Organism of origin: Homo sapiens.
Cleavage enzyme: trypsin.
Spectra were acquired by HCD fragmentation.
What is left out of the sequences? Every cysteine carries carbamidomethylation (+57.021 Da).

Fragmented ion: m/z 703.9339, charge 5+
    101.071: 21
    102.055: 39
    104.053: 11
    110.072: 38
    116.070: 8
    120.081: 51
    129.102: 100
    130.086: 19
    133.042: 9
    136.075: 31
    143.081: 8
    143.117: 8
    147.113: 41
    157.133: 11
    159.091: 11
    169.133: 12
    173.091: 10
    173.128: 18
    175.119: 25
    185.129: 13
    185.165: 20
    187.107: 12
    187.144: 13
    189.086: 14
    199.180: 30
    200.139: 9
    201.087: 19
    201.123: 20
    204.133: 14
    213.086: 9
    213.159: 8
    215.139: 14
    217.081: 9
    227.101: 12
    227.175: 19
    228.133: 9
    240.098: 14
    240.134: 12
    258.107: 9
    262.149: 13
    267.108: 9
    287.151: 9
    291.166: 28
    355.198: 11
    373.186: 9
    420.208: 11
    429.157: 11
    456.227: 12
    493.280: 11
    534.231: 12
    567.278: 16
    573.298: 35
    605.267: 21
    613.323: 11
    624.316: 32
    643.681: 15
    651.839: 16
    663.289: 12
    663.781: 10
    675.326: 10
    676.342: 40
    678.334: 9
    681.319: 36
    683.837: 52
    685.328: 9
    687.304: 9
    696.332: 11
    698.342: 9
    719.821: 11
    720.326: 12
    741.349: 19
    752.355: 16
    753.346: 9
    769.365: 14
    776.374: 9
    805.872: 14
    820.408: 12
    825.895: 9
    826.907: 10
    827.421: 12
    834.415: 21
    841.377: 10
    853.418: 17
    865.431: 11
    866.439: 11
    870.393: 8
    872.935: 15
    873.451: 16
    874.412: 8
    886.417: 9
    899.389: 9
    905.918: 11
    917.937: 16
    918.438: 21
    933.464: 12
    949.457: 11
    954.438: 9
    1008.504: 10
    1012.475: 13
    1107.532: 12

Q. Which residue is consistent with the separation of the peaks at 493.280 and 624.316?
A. Difference 131.036, in line with methionine (M) (residue mass 131.040).

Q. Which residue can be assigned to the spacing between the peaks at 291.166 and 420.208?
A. Gap of 129.042 observed, consistent with residue mass 129.043 for glutamate (E).

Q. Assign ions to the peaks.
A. 147.113: y1; 204.133: y2; 291.166: y3; 420.208: y4; 567.278: y5; 681.319: y6; 752.355: y7; 1012.475: y9; 683.837: y12^2+; 456.227: y12^3+; 741.349: y13^2+; 805.872: y14^2+; 905.918: y16^2+; 870.393: y23^3+; 227.175: b2; 493.280: b4; 624.316: b5; 853.418: b15^2+; 917.937: b16^2+; 129.102: y1-H2O; 130.086: y1-NH3; 187.107: y2-NH3; 651.839: y12-CH4SO^2+; 675.326: y12-NH3^2+; 199.180: a2; 355.198: int. PEK; 101.071: Imm-Q; 102.055: Imm-E; 104.053: Imm-M; 110.072: Imm-H; 120.081: Imm-F; 918.438: b16^2+ M+1

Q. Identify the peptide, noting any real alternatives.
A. ILEHMPVSNQKPDTDEAEDPEKM[Oxidation]LANFESGK
Match confidence: 99%

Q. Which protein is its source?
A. Probable ATP-dependent RNA helicase DDX23 (DDX23, Q9BUQ8), residues 566 to 596.

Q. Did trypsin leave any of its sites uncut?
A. Yes, 1; the enzyme did not cut after K22.

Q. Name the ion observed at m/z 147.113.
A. Ion: y1. m/z: 147.113. Corresponds to the last residue (K), charge 1+.

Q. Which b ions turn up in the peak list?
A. b2, b4, b5, b15 and b16.